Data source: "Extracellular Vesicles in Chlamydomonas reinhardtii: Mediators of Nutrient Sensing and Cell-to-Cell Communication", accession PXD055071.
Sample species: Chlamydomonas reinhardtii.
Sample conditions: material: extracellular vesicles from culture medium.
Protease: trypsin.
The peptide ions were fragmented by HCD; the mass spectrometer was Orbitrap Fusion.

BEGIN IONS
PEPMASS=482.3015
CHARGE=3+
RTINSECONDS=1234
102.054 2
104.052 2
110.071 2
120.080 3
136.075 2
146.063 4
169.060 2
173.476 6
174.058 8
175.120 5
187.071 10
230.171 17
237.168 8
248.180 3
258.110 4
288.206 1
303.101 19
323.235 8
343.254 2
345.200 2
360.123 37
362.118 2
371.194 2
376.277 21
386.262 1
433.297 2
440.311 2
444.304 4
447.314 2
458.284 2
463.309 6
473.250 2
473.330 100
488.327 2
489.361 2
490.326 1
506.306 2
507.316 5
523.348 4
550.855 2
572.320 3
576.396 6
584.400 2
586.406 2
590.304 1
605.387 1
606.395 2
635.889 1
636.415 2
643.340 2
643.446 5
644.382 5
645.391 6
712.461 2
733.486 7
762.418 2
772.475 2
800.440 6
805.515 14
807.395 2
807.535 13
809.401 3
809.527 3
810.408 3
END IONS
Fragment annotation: {"y1 +R": 175.120, "y3++ +IK[TMT6plex]": 323.235, "y7++": 550.855, "b1 +[TMT6plex]-D": 345.200, "b2 +I": 458.284, "b3 +N": 572.320, "b5 +LD": 800.440, "b7++ +IK[TMT6plex]": 635.889, "whole tag": 230.171}
Possible sequences:
1. [TMT6plex]-DINLDIK[TMT6plex]R (90%)
Modifications: a TMT 6/10/11-plex tag on the N-terminus and a TMT 6/10/11-plex tag on K7
Formula: C58[13C]8H115N15[15N]2O18
Calculated monoisotopic mass: 1443.8815 Da
Error: +0.8 ppm
Share of listed intensity explained: 12%
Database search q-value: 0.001
Protein match: valine--tRNA ligase (CHLRE_12g537100v5, A0A2K3D577)
Location: 961-968
Protein's organism: Chlamydomonas reinhardtii
Neutral mass: 1443.883 Da